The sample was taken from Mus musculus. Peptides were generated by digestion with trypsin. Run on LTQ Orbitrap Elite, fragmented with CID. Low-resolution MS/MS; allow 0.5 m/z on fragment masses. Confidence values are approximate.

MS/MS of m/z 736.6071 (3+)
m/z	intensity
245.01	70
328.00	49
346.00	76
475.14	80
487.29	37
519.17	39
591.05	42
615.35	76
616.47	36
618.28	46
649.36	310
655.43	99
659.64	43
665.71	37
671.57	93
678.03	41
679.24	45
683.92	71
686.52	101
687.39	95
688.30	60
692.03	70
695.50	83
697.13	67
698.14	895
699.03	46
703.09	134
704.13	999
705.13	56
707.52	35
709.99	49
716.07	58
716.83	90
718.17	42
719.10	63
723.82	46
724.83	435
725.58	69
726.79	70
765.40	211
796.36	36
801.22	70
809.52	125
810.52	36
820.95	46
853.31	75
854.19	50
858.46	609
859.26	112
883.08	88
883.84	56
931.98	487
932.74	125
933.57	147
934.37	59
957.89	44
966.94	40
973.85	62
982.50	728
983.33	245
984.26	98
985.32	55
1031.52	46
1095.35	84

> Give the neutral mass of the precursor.
Mass (neutral) 2206.799 Da, computed as (m/z − 1.00728) × 3.

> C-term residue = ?
K, that is, lysine.

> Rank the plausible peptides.
DETFGEYRS[Phospho]LES[Phospho]DNEEK
ID confidence: 0.98

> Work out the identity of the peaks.
y4+ at 519.17, y6+ at 801.22, y10++ at 683.92, y11++ at 765.40, y13++ at 858.46, y14++ at 931.98, b2+ at 245.01, b3+ at 346.00, b6+ at 679.24, b15++ at 966.94, b16++ at 1031.52, y6-H3PO4+ at 703.09, y13-H3PO4++ at 809.52, y14-H3PO4++ at 883.08, y15-H3PO4++ at 933.57, b4-H2O+ at 475.14, b10-H3PO4++ at 591.05, b11-H2O++ at 695.50, b13-H3PO4++ at 796.36, b14-H3PO4++ at 853.31, b11-H3PO4++ or y15+++ at 655.43, y15++ or b16-H3PO4++ at 982.50, p-H3PO4+++ at 704.13

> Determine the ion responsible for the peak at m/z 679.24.
The peak at m/z 679.24 comes from b6+, that is, the first 6 residues (DETFGE), charge 1+.